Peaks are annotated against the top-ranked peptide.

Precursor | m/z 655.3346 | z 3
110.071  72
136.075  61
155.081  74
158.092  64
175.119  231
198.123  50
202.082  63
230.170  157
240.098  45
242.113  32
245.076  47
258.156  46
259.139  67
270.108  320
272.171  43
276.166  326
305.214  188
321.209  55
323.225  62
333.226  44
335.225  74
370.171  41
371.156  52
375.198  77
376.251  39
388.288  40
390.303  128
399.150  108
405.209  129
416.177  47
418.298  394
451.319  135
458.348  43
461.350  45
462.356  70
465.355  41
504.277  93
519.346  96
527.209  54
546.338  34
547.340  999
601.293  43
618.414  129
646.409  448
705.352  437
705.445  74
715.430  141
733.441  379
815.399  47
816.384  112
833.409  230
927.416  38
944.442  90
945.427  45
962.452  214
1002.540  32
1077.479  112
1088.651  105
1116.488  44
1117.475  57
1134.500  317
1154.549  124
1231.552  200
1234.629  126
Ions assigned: 155.081 (int(PG)) | 158.092 (y1-NH3) | 175.119 (y1) | 202.082 (int(SN)) | 242.113 (int(SPG)) | 245.076 (int(DE)) | 258.156 (y2-H2O) | 259.139 (y2-NH3) | 270.108 (int(PGD)) | 276.166 (y2) | 305.214 (tag ion) | 390.303 (a1) | 399.150 (int(PGDE)) | 405.209 (y3) | 418.298 (b1) | 504.277 (y4) | 519.346 (a2) | 527.209 (int(PGDEQ)) | 547.340 (b2) | 601.293 (y5-NH3) | 618.414 (a3) | 646.409 (b3) | 705.352 (y6) | 705.445 (a4) | 715.430 (b4-H2O) | 733.441 (b4) | 815.399 (y7-H2O) | 816.384 (y7-NH3) | 833.409 (y7) | 944.442 (y8-H2O) | 945.427 (y8-NH3) | 962.452 (y8) | 1002.540 (b7) | 1077.479 (y9) | 1116.488 (y10-H2O) | 1117.475 (y10-NH3) | 1134.500 (y10) | 1231.552 (y11)
Possible identities:
1. (+304.21)-LEVSPGDEQSNVETR	confident
Calculated mass: 1962.9819 Da; Mass error: +0.0 ppm; Share of listed intensity explained: 79%; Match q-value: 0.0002; Taxon: Mus musculus

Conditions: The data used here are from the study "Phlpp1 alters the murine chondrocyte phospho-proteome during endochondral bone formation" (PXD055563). Origin (species): Mus musculus. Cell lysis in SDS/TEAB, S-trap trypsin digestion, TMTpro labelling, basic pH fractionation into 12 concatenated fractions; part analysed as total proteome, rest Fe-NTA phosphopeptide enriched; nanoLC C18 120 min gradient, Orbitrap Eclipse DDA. Sample details: material: chondrocytes; extract: total protein (unenriched); fraction: 01. Digested with trypsin.